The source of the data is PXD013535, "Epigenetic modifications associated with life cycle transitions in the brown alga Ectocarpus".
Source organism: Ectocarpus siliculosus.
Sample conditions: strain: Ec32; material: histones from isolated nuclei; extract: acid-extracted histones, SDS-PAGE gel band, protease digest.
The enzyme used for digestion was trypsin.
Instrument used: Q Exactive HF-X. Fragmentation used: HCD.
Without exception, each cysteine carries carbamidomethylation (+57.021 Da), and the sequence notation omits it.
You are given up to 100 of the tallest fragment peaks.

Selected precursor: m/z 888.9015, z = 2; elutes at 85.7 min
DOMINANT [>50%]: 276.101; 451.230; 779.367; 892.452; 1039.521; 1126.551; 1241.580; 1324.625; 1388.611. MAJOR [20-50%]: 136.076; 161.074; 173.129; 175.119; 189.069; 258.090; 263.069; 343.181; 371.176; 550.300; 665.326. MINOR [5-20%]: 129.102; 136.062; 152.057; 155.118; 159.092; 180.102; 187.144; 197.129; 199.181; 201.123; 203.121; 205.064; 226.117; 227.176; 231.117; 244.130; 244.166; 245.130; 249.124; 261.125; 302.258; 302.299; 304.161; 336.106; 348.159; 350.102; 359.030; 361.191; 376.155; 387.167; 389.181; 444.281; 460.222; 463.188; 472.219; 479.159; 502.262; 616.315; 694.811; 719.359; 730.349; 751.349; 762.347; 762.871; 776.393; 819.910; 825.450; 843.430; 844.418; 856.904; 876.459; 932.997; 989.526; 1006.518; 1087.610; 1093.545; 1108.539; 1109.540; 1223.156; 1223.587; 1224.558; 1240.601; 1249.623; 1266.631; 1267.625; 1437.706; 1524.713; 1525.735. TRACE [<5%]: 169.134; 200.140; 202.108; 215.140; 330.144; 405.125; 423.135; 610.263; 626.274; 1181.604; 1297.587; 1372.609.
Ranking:
1) GMSIM(+15.99)N(+0.98)SFINDVFER (very high)
Mods: oxidation on M5 and deamidation on N6; Theoretical neutral mass: 1775.7859 Da; Matched intensity: 67%; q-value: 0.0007; From protein: Histone H2B (Esi_0037_0094, D7FWI8); Location: 50-64; Organism: Ectocarpus siliculosus; Precursor neutral mass: 1775.788 Da; Order not fixed by the main ion series: G1-M2
Marked peaks: 175.12 y1; 304.16 y2; 451.23 y3; 550.30 y4; 665.33 y5; 779.37 y6; 892.45 y7; 1039.52 y8; 1126.55 y9; 1241.58 y10; 1388.61 y11; 694.81 y11^2+; 751.35 y12^2+; 189.07 b2; 276.10 b3; 389.18 b4; 762.35 y6-NH3; 1108.54 y9-H2O; 1224.56 y10-NH3; 1324.63 y11-CH4SO; 1437.71 y12-CH4SO; 719.36 y12-CH4SO^2+; 258.09 b3-H2O; 371.18 b4-H2O; 472.22 b5-CH4SO; 161.07 a2; 361.19 a4; 856.90 precursor-CH4SO^2+; 173.13 int. SI-CO; 201.12 int. SI; 261.13 int. IM(+15.99); 263.07 int. M(+15.99)N(+0.98); 348.16 int. SIM(+15.99); 350.10 int. M(+15.99)N(+0.98)S; 376.16 int. IM(+15.99)N(+0.98); 463.19 int. SIM(+15.99)N(+0.98)